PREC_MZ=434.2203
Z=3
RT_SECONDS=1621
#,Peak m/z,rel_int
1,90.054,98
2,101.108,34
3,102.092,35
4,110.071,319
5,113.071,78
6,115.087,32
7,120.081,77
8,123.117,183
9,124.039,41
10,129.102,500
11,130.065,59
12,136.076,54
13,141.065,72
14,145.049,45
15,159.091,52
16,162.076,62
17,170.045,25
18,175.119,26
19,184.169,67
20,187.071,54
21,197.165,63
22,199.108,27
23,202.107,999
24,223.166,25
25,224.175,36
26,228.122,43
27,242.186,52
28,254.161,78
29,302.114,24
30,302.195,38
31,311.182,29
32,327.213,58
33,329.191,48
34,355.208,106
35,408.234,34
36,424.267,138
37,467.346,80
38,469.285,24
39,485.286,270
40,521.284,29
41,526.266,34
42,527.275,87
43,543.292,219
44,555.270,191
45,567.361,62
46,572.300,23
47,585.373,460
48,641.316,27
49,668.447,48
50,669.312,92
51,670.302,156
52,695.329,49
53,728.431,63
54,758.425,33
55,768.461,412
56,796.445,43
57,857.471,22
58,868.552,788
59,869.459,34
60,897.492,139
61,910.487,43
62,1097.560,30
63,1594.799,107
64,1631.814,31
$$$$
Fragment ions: y1 90.054 | a1 101.108 | immonium W 159.091 | y2-NH3 187.071 | b2-H2O 224.175 | b2 242.186 | b4-NH3 526.266 | b4 543.292 | b6 796.445 | b7 897.492 | b9 1097.560
Call: KLWDPRTPCNA [probable, 90%]
Modifications: none
Monoisotopic mass: 1299.6394 Da
Intensity explained: 11%
Backbone bonds with an ion: 6 of 10
From protein: Mitotic checkpoint protein BUB3 (BUB3, O43684)
Protein's organism: Homo sapiens
Precursor neutral mass: 1299.639 Da

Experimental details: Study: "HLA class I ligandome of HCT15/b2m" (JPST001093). The sample material stems from Homo sapiens. No protease was added before measurement. Acquisition was done on Q Exactive.